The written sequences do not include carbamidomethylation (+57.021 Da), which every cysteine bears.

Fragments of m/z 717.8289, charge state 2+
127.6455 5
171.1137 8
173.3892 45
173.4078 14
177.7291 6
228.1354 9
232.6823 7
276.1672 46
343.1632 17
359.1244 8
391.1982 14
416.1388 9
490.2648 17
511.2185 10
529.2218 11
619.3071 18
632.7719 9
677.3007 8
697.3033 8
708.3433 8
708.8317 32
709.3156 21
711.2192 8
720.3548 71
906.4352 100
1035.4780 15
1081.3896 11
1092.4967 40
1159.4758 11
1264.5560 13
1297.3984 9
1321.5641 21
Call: LGGDGEWTEVDTR
Confidence in the match: confident, 99%
Modified residues: none
Elemental formula: C60H91N17O24
Share of listed intensity explained: 76%
Measured neutral mass: 1433.643 Da
Order not shown by the fragments: T12-R13
Peak assignments:
y7: 906.44
y6: 720.35
y2: 276.17
y9: 1092.50
precursor-H2O(2+): 708.83
precursor-NH3(2+): 709.32
y12: 1321.56
y5: 619.31
y4: 490.26
b4: 343.16
y8: 1035.48
y3: 391.20
y11: 1264.56
b6: 529.22
b6-H2O: 511.22
b3: 228.14
y11(2+): 632.77
b2: 171.11
b7-H2O: 697.30

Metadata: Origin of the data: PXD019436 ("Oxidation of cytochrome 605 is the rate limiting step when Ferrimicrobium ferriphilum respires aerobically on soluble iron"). The sample under study is from Ferrimicrobium acidiphilum DSM 19497. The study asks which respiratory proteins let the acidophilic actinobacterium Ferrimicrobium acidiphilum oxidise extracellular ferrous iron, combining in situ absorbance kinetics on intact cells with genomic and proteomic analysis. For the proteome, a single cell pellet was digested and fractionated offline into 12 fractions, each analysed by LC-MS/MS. Proteolytic enzyme: trypsin. Instrument used: Orbitrap Fusion. Fragmentation used: HCD.